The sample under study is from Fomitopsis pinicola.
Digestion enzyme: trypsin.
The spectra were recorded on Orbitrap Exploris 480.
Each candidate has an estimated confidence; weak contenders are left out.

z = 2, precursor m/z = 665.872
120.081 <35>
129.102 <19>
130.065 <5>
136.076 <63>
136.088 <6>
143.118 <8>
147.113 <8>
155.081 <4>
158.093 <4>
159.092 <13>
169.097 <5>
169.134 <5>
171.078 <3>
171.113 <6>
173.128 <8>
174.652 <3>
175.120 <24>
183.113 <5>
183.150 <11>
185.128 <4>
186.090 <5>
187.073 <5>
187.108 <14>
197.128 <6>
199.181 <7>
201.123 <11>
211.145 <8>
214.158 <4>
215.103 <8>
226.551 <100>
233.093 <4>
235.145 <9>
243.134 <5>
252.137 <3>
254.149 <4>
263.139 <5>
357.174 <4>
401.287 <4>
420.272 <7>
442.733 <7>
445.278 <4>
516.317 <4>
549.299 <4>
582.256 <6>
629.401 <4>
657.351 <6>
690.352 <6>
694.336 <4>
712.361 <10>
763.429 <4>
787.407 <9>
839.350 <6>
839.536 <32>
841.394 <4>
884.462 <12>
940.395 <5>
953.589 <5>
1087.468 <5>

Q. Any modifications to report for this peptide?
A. The answer is no.

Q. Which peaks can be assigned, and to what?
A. 175.120 y1; 401.287 y3; 516.317 y4; 629.401 y5; 839.536 y7; 420.272 y7²⁺; 953.589 y8; 215.103 b2; 158.093 y1-NH3; 187.108 a2; 136.076 imm Y

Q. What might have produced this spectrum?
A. {"DVYNPLLDLIR": 0.99}

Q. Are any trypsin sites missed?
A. It has none.

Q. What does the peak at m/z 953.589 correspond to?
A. Ion y8 is the peak at m/z 953.589: the last 8 residues (NPLLDLIR), charge 1+.

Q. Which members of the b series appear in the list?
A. b2.